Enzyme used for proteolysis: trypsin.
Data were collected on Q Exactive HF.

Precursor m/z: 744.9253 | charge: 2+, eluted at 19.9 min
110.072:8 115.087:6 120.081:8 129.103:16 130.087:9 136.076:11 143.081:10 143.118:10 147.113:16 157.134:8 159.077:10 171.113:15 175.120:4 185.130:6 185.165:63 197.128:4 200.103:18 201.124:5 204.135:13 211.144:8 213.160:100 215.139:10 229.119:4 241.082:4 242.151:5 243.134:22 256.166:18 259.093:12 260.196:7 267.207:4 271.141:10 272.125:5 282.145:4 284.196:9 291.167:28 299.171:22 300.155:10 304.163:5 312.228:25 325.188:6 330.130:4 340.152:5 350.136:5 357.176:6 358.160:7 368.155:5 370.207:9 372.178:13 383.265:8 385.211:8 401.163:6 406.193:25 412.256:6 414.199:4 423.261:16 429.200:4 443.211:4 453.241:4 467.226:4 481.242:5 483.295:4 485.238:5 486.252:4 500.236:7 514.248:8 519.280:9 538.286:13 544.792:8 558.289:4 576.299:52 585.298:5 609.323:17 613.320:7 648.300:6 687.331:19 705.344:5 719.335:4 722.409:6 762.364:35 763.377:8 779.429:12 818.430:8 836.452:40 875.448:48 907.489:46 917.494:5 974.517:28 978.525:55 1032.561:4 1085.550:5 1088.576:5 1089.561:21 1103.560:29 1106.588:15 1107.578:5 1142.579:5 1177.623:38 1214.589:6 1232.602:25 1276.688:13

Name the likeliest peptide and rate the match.
1. VLVAQAAGGLADYLK (prob. 99%)

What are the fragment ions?
y1	147.11
y2	260.20
y3	423.26
y4	538.29
y5	609.32
y6	722.41
y7	779.43
y8	836.45
y9	907.49
y10	978.53
y11	1106.59
y12	1177.62
y13	1276.69
b2	213.16
b3	312.23
b4	383.27
y1-H2O	129.10
y1-NH3	130.09
y11-H2O	1088.58
y11-NH3	1089.56
y11-H2O++	544.79
a2	185.17
int(AA-CO)	115.09
int(AA)	143.08
int(VA-CO)	143.12
int(LA-CO)	157.13
int(VA)	171.11
int(LA)	185.13
int(AQ)	200.10
int(GLA)	242.15
int(AQA)	271.14
int(LVA)	284.20
int(VAQ)	299.17
int(LAD)	300.16
int(ADY)	350.14
int(GLAD)	357.18
int(VAQA)	370.21
int(LVAQ)	412.26
immonium Y	136.08

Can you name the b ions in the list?
b2, b3 and b4.

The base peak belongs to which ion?
You are looking at b2 at m/z 213.160, which corresponds to the first 2 residues (VL), charge 1+.

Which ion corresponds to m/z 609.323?
m/z 609.323 is identified as y5, representing the last 5 residues (ADYLK), charge 1+.